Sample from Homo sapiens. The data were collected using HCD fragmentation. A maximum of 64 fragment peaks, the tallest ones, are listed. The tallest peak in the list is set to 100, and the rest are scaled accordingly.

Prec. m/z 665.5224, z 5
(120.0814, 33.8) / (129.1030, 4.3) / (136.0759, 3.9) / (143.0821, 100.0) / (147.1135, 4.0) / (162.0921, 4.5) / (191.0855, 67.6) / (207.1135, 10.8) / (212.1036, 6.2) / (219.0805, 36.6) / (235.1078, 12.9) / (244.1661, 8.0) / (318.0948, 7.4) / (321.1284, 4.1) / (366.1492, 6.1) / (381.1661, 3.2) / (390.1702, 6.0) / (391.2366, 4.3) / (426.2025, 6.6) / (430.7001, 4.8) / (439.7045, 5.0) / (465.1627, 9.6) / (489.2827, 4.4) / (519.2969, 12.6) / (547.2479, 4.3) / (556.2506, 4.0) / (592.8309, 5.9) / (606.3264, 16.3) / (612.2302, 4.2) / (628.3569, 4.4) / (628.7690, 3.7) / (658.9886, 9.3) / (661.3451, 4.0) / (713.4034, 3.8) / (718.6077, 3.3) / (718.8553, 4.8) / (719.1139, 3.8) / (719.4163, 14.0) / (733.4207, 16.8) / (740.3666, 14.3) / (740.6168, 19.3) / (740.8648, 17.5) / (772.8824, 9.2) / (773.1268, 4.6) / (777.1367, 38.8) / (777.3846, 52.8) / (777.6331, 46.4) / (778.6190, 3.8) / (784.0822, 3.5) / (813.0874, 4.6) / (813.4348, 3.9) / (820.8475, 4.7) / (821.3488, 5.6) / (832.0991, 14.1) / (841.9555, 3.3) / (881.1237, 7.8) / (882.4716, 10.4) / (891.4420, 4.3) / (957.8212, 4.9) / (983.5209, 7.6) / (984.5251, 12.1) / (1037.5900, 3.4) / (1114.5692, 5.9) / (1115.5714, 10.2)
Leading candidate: SMFSDDFGSFMRPHSEPLAFPARPGGAGNIK
Estimated confidence: fairly high, 90%
Not ruled out: none in contention
Chemical formula: C148H219N41O43S2 | Theoretical neutral mass: 3322.5652 Da | Precursor error: +3.1 ppm | Matched intensity: 33% | From protein: Heat shock protein beta-7 (HSPB7, Q9UBY9) | Location: 46-76 | Precursor neutral mass: 3322.576 Da | Stretches of unproven order: S1-M2, S4-D6, F10-E16, P17-L18, P21-R23, P24-I30
Assignments: {"147.1135": "y1", "713.4034": "y8", "1037.5900": "y11", "519.2969": "y11^2", "592.8309": "y12^2", "628.3569": "y13^2", "733.4207": "y15^2", "489.2827": "y15^3", "784.0822": "y22^3", "813.0874": "y23^3", "832.0991": "y24^3", "881.1237": "y25^3", "219.0805": "b2", "366.1492": "b3", "129.1030": "y1-18", "191.0855": "a2", "212.1036": "int. PGG", "318.0948": "int. SDD", "465.1627": "int. FSDD", "120.0814": "F immonium"}